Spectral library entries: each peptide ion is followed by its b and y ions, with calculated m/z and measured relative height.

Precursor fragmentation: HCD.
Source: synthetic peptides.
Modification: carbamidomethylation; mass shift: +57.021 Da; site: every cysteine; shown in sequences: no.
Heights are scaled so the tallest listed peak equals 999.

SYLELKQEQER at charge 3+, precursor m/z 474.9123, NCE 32
{175.119, 190} [y(1)]
{251.103, 461} [b(2)]
{304.162, 78} [y(2)]
{345.164, 7} [y(5) 2+]
{364.187, 48} [b(3)]
{409.212, 480} [y(6) 2+]
{432.220, 210} [y(3)]
{465.754, 690} [y(7) 2+]
{493.229, 16} [b(4)]
{530.275, 300} [y(8) 2+]
{560.288, 16} [b(9) 2+]
{561.263, 438} [y(4)]
{586.817, 908} [y(9) 2+]
{668.349, 50} [y(10) 2+]
{689.321, 999} [y(5)]
{817.416, 431} [y(6)]
{930.500, 295} [y(7)]
{1059.543, 64} [y(8)]

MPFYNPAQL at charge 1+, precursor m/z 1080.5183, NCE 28
{229.101, 57} [b(2)]
{260.160, 173} [y(2)]
{331.198, 63} [y(3)]
{376.169, 220} [b(3)]
{428.250, 934} [y(4)]
{539.232, 177} [b(4)]
{542.293, 254} [y(5)]
{653.275, 999} [b(5)]
{705.357, 47} [y(6)]
{750.328, 93} [b(6)]
{821.365, 279} [b(7)]
{852.425, 17} [y(7)]
{949.424, 336} [b(8)]

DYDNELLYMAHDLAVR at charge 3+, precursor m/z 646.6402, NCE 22
{175.119, 20} [y(1)]
{274.187, 2} [y(2)]
{279.098, 228} [b(2)]
{345.224, 7} [y(3)]
{355.701, 18} [y(6) 2+]
{391.219, 24} [y(7) 2+]
{394.124, 87} [b(3)]
{456.740, 87} [y(8) 2+]
{458.309, 12} [y(4)]
{508.167, 26} [b(4)]
{538.271, 211} [y(9) 2+]
{573.336, 19} [y(5)]
{594.813, 235} [y(10) 2+]
{637.210, 74} [b(5)]
{651.355, 349} [y(11) 2+]
{710.394, 26} [y(6)]
{715.877, 144} [y(12) 2+]
{750.294, 23} [b(6)]
{772.898, 260} [y(13) 2+]
{781.432, 25} [y(7)]
{830.412, 999} [y(14) 2+]
{863.378, 14} [b(7)]
{911.943, 7} [y(15) 2+]
{912.472, 26} [y(8)]
{1026.442, 7} [b(8)]
{1075.535, 24} [y(9)]
{1188.619, 8} [y(10)]

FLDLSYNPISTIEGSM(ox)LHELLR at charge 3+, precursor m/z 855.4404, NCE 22
{175.119, 29} [y(1)]
{261.160, 341} [b(2)]
{376.187, 520} [b(3)]
{401.287, 14} [y(3)]
{489.271, 153} [b(4)]
{530.330, 28} [y(4)]
{536.284, 17} [y(9) 2+]
{576.303, 135} [b(5)]
{600.806, 17} [y(10) 2+]
{657.348, 18} [y(11) 2+]
{667.389, 22} [y(5)]
{707.872, 23} [y(12) 2+]
{739.366, 47} [b(6)]
{751.388, 65} [y(13) 2+]
{780.473, 10} [y(6)]
{807.930, 13} [y(14) 2+]
{853.409, 102} [b(7)]
{856.456, 846} [y(15) 2+]
{913.477, 528} [y(16) 2+]
{927.508, 15} [y(7)]
{995.009, 656} [y(17) 2+]
{1014.540, 17} [y(8)]
{1038.525, 964} [y(18) 2+]
{1071.562, 52} [y(9)]
{1095.067, 283} [y(19) 2+]
{1152.581, 999} [y(20) 2+]
{1200.604, 58} [y(10)]
{1209.123, 55} [y(21) 2+]
{1313.688, 12} [y(11)]
{1501.768, 25} [y(13)]

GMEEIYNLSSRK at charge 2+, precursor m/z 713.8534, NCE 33
{147.113, 40} [y(1)]
{189.069, 313} [b(2)]
{303.214, 21} [y(2)]
{318.112, 251} [b(3)]
{352.706, 8} [y(6) 2+]
{390.246, 66} [y(3)]
{434.238, 42} [y(7) 2+]
{447.154, 343} [b(4)]
{477.278, 240} [y(4)]
{490.780, 53} [y(8) 2+]
{555.301, 76} [y(9) 2+]
{560.238, 80} [b(5)]
{590.362, 164} [y(5)]
{619.822, 153} [y(10) 2+]
{685.343, 34} [y(11) 2+]
{704.405, 404} [y(6)]
{723.302, 16} [b(6)]
{837.345, 5} [b(7)]
{867.468, 999} [y(7)]
{950.429, 11} [b(8)]
{980.552, 326} [y(8)]
{1109.595, 209} [y(9)]
{1238.638, 140} [y(10)]
{1280.594, 30} [b(11)]

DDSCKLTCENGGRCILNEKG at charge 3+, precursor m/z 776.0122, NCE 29
{204.134, 877} [y(2)]
{231.061, 413} [b(2)]
{318.093, 131} [b(3)]
{333.177, 287} [y(3)]
{447.220, 286} [y(4)]
{478.124, 168} [b(4)]
{560.304, 160} [y(5)]
{606.219, 108} [b(5)]
{609.306, 230} [y(11) 2+]
{719.303, 465} [b(6)]
{753.843, 277} [y(13) 2+]
{804.367, 999} [y(14) 2+]
{820.351, 89} [b(7)]
{827.324, 339} [b(14) 2+]
{860.909, 880} [y(15) 2+]
{883.866, 358} [b(15) 2+]
{924.956, 379} [y(16) 2+]
{940.408, 327} [b(16) 2+]
{997.430, 490} [b(17) 2+]
{1004.972, 136} [y(17) 2+]
{1061.951, 588} [b(18) 2+]

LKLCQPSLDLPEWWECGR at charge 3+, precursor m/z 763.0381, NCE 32
{175.119, 143} [y(1)]
{232.140, 96} [y(2)]
{242.186, 114} [b(2)]
{392.171, 322} [y(3)]
{447.190, 32} [y(6) 2+]
{521.214, 586} [y(4)]
{528.281, 180} [b(9) 2+]
{560.237, 916} [y(8) 2+]
{616.779, 44} [y(9) 2+]
{643.360, 206} [b(5)]
{707.293, 855} [y(5)]
{827.444, 46} [b(7)]
{893.372, 829} [y(6)]
{940.528, 88} [b(8)]
{1022.415, 340} [y(7)]
{1055.555, 624} [b(9)]
{1119.468, 999} [y(8)]
{1168.639, 383} [b(10)]
{1347.579, 33} [y(10)]
{1394.735, 87} [b(12)]

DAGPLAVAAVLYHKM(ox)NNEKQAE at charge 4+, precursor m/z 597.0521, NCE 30
{148.060, 287} [y(1)]
{187.071, 844} [b(2)]
{219.098, 96} [y(2)]
{244.093, 239} [b(3)]
{341.146, 49} [b(4)]
{347.156, 57} [y(3)]
{454.230, 59} [b(5)]
{469.882, 42} [y(11) 3+]
{475.251, 70} [y(4)]
{507.577, 75} [y(12) 3+]
{525.267, 114} [b(6)]
{540.600, 84} [y(13) 3+]
{554.259, 67} [y(9) 2+]
{564.279, 88} [y(14) 3+]
{587.958, 245} [y(15) 3+]
{620.981, 384} [y(16) 3+]
{622.788, 172} [y(10) 2+]
{624.335, 53} [b(7)]
{644.660, 543} [y(17) 3+]
{682.354, 285} [y(18) 3+]
{695.372, 42} [b(8)]
{704.320, 311} [y(11) 2+]
{714.705, 467} [y(19) 3+]
{718.337, 23} [y(6)]
{733.712, 484} [y(20) 3+]
{760.862, 373} [y(12) 2+]
{766.409, 45} [b(9)]
{810.396, 335} [y(13) 2+]
{845.914, 459} [y(14) 2+]
{881.433, 999} [y(15) 2+]
{930.967, 455} [y(16) 2+]
{966.486, 458} [y(17) 2+]
{979.415, 26} [y(8)]
{1023.028, 125} [y(18) 2+]
{1107.510, 29} [y(9)]

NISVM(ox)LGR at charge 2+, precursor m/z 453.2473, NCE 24
{175.119, 23} [y(1)]
{228.134, 229} [b(2)]
{232.140, 23} [y(2)]
{246.634, 2} [y(4) 2+]
{296.168, 8} [y(5) 2+]
{315.166, 25} [b(3)]
{339.684, 12} [y(6) 2+]
{345.224, 26} [y(3)]
{396.226, 48} [y(7) 2+]
{492.260, 87} [y(4)]
{561.270, 2} [b(5)]
{591.328, 100} [y(5)]
{674.354, 3} [b(6)]
{678.360, 999} [y(6)]
{791.444, 7} [y(7)]

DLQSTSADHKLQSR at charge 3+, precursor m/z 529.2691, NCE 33
{175.119, 38} [y(1)]
{229.118, 223} [b(2)]
{252.150, 3} [y(4) 2+]
{262.151, 47} [y(2)]
{316.198, 21} [y(5) 2+]
{357.177, 57} [b(3)]
{384.727, 343} [y(6) 2+]
{390.210, 85} [y(3)]
{442.241, 57} [y(7) 2+]
{444.209, 13} [b(4)]
{477.759, 84} [y(8) 2+]
{503.294, 200} [y(4)]
{521.275, 275} [y(9) 2+]
{571.799, 275} [y(10) 2+]
{615.315, 999} [y(11) 2+]
{631.389, 132} [y(5)]
{632.289, 7} [b(6)]
{662.828, 38} [b(12) 2+]
{679.345, 326} [y(12) 2+]
{768.448, 141} [y(6)]
{883.474, 61} [y(7)]
{954.512, 38} [y(8)]
{1041.544, 46} [y(9)]
{1142.591, 21} [y(10)]
{1229.623, 4} [y(11)]

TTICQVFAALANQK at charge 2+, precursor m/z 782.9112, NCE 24
{147.113, 70} [y(1)]
{203.103, 163} [b(2)]
{275.171, 48} [y(2)]
{316.187, 66} [b(3)]
{389.214, 279} [y(3)]
{460.251, 335} [y(4)]
{476.217, 110} [b(4)]
{573.336, 261} [y(5)]
{604.276, 102} [b(5)]
{625.322, 358} [y(11) 2+]
{644.373, 304} [y(6)]
{681.864, 235} [y(12) 2+]
{703.344, 185} [b(6)]
{715.410, 371} [y(7)]
{732.387, 19} [y(13) 2+]
{850.413, 46} [b(7)]
{862.478, 999} [y(8)]
{921.450, 37} [b(8)]
{961.547, 513} [y(9)]
{992.487, 67} [b(9)]
{1089.605, 450} [y(10)]
{1105.571, 33} [b(10)]
{1176.608, 46} [b(11)]
{1249.636, 508} [y(11)]
{1362.720, 90} [y(12)]

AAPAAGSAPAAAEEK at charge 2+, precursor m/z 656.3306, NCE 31
{143.081, 26} [b(2)]
{147.113, 34} [y(1)]
{240.134, 284} [b(3)]
{276.155, 45} [y(2)]
{311.171, 141} [b(4)]
{358.185, 14} [y(7) 2+]
{382.208, 101} [b(5)]
{405.198, 49} [y(3)]
{437.219, 79} [y(9) 2+]
{439.230, 28} [b(6)]
{476.235, 72} [y(4)]
{501.249, 6} [y(11) 2+]
{526.262, 43} [b(7)]
{547.272, 48} [y(5)]
{585.293, 999} [y(13) 2+]
{597.299, 29} [b(8)]
{618.309, 15} [y(6)]
{620.812, 30} [y(14) 2+]
{694.352, 16} [b(9)]
{715.362, 360} [y(7)]
{765.389, 17} [b(10)]
{786.399, 107} [y(8)]
{836.426, 4} [b(11)]
{873.431, 104} [y(9)]
{930.453, 350} [y(10)]
{1001.490, 330} [y(11)]
{1072.527, 120} [y(12)]
{1169.580, 32} [y(13)]

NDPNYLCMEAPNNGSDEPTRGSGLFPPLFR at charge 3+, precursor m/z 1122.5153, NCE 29
{175.119, 78} [y(1)]
{230.077, 75} [b(2)]
{327.130, 45} [b(3)]
{441.173, 84} [b(4)]
{604.236, 259} [b(5)]
{629.377, 71} [y(5)]
{717.320, 194} [b(6)]
{722.907, 99} [y(13) 2+]
{787.428, 287} [y(14) 2+]
{877.351, 62} [b(7)]
{888.457, 145} [y(16) 2+]
{916.968, 90} [y(17) 2+]
{973.990, 42} [y(18) 2+]
{1031.011, 44} [y(19) 2+]
{1079.537, 999} [y(20) 2+]
{1090.604, 105} [y(10)]
{1115.056, 638} [y(21) 2+]
{1179.577, 396} [y(22) 2+]
{1245.098, 322} [y(23) 2+]
{1325.113, 679} [y(24) 2+]
{1381.655, 474} [y(25) 2+]
{1463.187, 139} [y(26) 2+]
{1520.208, 46} [y(27) 2+]

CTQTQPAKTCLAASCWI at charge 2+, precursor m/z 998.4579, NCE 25
{318.181, 874} [y(2)]
{478.212, 610} [y(3)]
{491.192, 212} [b(4)]
{565.244, 179} [y(4)]
{619.250, 937} [b(5)]
{636.281, 237} [y(5)]
{645.302, 149} [b(11) 2+]
{707.318, 204} [y(6)]
{716.340, 181} [b(13) 2+]
{759.856, 205} [b(14) 2+]
{932.911, 534} [b(16) 2+]
{1209.575, 231} [y(10)]
{1289.598, 486} [b(11)]
{1360.635, 278} [b(12)]
{1377.665, 999} [y(12)]
{1431.672, 277} [b(13)]